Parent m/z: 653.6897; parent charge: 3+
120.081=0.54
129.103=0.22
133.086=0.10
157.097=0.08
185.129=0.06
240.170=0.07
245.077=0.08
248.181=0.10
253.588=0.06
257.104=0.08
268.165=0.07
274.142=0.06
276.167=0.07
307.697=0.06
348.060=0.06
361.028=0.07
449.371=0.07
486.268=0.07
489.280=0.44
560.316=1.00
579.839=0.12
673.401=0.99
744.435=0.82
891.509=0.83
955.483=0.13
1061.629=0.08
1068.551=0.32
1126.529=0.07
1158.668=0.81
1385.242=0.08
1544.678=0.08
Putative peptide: GVSSLDEIPGLFALANVTR
Posterior probability: 0.99
Also possible: none
Modified residues: none; Monoisotopic mass: 1958.0473 Da; Precursor error: -0.0 ppm; Intensity explained: 86%; Bond coverage: 9 of 18; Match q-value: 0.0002; Neutral mass: 1958.047 Da; Residues whose order the peaks leave open: G1-V2, S3-I8, P9-G10, N16-V17, T18-R19
Peak identities: 120.081 (Imm-F) | 129.103 (a2) | 157.097 (b2) | 185.129 (internal AL) | 245.077 (internal DE) | 268.165 (internal IPG) | 274.142 (internal VSS) | 276.167 (y2) | 489.280 (y4) | 560.316 (y5) | 579.839 (y11(2+)) | 673.401 (y6) | 744.435 (y7) | 891.509 (y8) | 955.483 (b10) | 1068.551 (b11) | 1158.668 (y11)

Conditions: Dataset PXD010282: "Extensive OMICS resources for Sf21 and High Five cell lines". Species in the dataset: Spodoptera frugiperda and Trichoplusia ni. Experimental condition: strain: High Five; material: cells; extract: tryptic peptides, high pH reversed-phase prefractionated; method: MaxQuant Andromeda peak list, HCD FTMS. Proteolytic enzyme: trypsin. Fragment peaks have been charge-reduced to 1+ wherever their charge could be determined.